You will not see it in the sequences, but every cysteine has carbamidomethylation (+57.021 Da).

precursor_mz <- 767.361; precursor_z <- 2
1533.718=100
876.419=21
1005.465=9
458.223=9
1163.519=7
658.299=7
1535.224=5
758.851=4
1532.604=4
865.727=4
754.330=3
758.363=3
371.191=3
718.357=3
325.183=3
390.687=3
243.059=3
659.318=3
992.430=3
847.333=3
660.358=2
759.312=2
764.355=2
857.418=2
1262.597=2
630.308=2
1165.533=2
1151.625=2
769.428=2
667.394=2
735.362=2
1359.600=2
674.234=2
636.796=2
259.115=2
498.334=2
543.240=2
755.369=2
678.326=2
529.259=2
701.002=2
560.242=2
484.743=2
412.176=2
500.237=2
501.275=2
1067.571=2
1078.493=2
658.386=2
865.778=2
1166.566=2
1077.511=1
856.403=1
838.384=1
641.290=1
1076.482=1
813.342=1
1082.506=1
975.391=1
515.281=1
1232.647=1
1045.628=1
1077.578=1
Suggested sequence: VDGVSAEPTPESW(kyn)R (0.85)
PTMs: oxidation to kynurenine on W13
Chemical formula: C65H100N18O25
Theoretical neutral mass: 1532.7107 Da
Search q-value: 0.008
Organism: Mus musculus
Neutral mass: 1532.707 Da
Stretches of unproven order: V1-G3, P10-E11, S12-W13
Fragment ions:
m/z 1533.718: prec+
m/z 876.419: y7+
m/z 1005.465: y8+
m/z 458.223: b5+
m/z 1163.519: y10+
m/z 658.299: b7+
m/z 758.851: prec-NH3++
m/z 758.363: prec-H2O++
m/z 371.191: b4+
m/z 1262.597: y11+
m/z 630.308: a7+
m/z 1359.600: b13+
m/z 755.369: b8+
m/z 678.326: y5+
m/z 529.259: b6+
m/z 856.403: b9+
m/z 838.384: b9-H2O+
m/z 1076.482: y9+
m/z 1082.506: b11+

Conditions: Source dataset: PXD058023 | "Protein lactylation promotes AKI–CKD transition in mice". Source organism: Mus musculus. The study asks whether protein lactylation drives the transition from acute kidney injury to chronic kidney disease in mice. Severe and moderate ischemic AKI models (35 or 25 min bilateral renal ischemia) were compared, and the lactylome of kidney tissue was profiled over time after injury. Sample conditions: material: kidney. The digest was prepared with trypsin. The measurements were made on timsTOF Pro. Fragment peaks have been charge-reduced to 1+ wherever their charge could be determined.